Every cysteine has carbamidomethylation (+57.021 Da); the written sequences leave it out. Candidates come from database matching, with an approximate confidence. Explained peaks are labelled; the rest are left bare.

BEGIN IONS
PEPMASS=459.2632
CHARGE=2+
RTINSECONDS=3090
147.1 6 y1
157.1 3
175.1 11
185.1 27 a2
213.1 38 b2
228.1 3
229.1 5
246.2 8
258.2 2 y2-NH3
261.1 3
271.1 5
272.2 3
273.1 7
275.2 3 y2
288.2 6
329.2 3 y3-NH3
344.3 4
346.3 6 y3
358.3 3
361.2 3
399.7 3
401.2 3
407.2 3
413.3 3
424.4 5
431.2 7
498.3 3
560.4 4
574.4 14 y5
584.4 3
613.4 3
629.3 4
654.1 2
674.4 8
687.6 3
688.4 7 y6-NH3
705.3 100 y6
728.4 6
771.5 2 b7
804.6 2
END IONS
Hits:
  IVMEVAQK: 0.99
Modifications: none | Formula: C40H72N10O12S | Calculated monoisotopic mass: 916.5052 Da | Backbone bonds with an ion: 5 of 7 | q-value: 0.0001 | Order not shown by the fragments: I1-V2, E4-V5

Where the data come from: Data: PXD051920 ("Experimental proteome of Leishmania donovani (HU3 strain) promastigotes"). This sample is of Leishmania donovani origin. The sample: strain: HU3; material: promastigote cells; time: mid-logarithmic growth phase; medium: RPMI with 10% fetal bovine serum and hemin. Protein digestion was performed with trypsin. What were the spectra measured on? LTQ Orbitrap Velos. Fragment m/z values are accurate only to about 0.5.